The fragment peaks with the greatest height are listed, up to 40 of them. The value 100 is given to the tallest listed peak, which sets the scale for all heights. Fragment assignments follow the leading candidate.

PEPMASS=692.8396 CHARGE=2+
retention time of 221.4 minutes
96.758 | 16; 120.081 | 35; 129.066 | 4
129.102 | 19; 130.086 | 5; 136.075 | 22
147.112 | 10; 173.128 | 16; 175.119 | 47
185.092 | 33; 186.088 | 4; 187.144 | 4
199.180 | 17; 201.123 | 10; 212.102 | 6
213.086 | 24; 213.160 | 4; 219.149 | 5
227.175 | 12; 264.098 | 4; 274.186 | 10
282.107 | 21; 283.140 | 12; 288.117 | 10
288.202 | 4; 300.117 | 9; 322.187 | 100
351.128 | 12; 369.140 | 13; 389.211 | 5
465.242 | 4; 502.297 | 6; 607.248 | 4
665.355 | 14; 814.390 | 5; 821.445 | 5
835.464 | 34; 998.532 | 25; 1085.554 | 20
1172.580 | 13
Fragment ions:
136.075 imm Y
175.119 y1
185.092 a2
213.086 b2
213.160 int(IV)
282.107 b3-H2O
300.117 b3
369.140 b4-H2O
389.211 y3
502.297 y4
665.355 y5
835.464 y7
998.532 y8
1085.554 y9
1172.580 y10
Peptide call: DPSSYGIYIVDR - 99%
Modified residues: none; Monoisotopic mass: 1383.6670 Da; Precursor mass error: -1.7 ppm; Explained intensity: 46%; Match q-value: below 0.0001; Source protein: Glycogen [starch] synthase (TRIADDRAFT_20144, B3RJN2); Location: 532-543; Observed mass: 1383.665 Da

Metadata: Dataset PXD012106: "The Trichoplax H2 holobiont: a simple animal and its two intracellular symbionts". This sample is of Trichoplax sp. H2 origin. Experimental condition: material: whole animals. Protein cleavage by trypsin. MS instrument: Q Exactive | fragmentation: HCD.